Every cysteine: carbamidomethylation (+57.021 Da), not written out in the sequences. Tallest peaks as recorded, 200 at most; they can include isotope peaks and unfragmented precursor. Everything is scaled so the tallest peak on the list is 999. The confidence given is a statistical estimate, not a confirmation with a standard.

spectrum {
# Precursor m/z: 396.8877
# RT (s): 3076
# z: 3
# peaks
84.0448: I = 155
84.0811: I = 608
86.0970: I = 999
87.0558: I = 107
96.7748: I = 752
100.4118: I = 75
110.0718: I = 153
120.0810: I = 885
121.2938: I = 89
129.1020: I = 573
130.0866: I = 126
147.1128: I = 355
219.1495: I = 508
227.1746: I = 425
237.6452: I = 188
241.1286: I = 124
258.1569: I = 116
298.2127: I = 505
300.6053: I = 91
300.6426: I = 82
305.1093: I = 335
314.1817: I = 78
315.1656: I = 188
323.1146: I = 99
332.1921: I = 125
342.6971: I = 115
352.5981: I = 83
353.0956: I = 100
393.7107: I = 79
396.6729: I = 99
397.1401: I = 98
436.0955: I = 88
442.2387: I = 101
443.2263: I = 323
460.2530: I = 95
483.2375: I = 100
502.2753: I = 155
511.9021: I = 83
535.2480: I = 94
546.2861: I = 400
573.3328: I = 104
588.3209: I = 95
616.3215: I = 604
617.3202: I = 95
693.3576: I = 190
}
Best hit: TRPFNIQQGK (0.99)
Modifications: none; Explained intensity: 55%; Cleavages seen: 6 of 9; Protein match: Antitoxin PrlF (prlF, P15373); Precursor neutral mass: 1187.641 Da; Order not shown by the fragments: T1-R2, P3-F4, Q8-G9
Interpreted peaks: 147.1128 [y1], 332.1921 [y3], 460.2530 [y4], 573.3328 [y5], 258.1569 [b2], 502.2753 [b4], 616.3215 [b5], 129.1020 [y1-H2O], 130.0866 [y1-NH3], 314.1817 [y3-H2O], 315.1656 [y3-NH3], 442.2387 [y4-H2O], 443.2263 [y4-NH3], 241.1286 [b2-NH3], 84.0448 [immonium Q-NH3], 84.0811 [immonium K-NH3], 86.0970 [immonium L/I], 87.0558 [immonium N], 120.0810 [immonium F], 617.3202 [b5 13C]

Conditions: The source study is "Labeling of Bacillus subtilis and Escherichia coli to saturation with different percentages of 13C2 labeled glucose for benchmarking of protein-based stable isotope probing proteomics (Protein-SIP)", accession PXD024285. The study covers Escherichia coli and Bacillus subtilis subsp. subtilis 6051-HGW. Recorded for this sample: strain: K12; material: cells; medium: M9 minimal medium with glucose; treatment: glucose-2-13C labeling; dose: 0% 13C2 glucose (natural abundance). The proteins were cleaved with trypsin. Mass spectrometer Q Exactive Plus, fragmentation HCD.